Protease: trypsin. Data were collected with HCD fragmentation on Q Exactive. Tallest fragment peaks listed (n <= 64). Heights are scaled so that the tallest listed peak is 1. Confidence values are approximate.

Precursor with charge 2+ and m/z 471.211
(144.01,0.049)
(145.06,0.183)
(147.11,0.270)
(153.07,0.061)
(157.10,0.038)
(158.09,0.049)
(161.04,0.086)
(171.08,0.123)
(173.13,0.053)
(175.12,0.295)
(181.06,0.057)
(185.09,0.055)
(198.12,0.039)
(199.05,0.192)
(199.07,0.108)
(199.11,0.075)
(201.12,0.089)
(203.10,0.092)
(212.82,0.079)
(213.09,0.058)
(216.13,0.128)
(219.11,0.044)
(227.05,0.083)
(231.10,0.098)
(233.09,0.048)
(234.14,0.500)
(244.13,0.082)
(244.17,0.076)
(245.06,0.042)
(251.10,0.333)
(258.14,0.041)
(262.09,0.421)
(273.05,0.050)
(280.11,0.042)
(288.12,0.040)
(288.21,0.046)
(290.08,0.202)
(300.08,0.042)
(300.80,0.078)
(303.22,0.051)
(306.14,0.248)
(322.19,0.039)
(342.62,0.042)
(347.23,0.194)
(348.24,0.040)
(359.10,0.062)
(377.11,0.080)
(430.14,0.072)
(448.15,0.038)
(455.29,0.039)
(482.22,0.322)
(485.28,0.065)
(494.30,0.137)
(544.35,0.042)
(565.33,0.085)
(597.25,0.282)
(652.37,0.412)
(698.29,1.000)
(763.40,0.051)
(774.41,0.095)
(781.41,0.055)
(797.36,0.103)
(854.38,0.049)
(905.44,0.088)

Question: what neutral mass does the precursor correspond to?
940.407 Da, the result of (m/z minus 1.00728) times 2.

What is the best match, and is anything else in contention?
1. SGVTDC(+57.02)FR (confident)

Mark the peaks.
ion	m/z
b2	145.06
y1-NH3	158.09
y1	175.12
a3	216.13
b3	244.13
int. GVT	258.14
y2	322.19
int. TDC(+57.02)-H2O	359.10
int. TDC(+57.02)	377.11
y3	482.22
y4	597.25
y5	698.29
y6	797.36
y7	854.38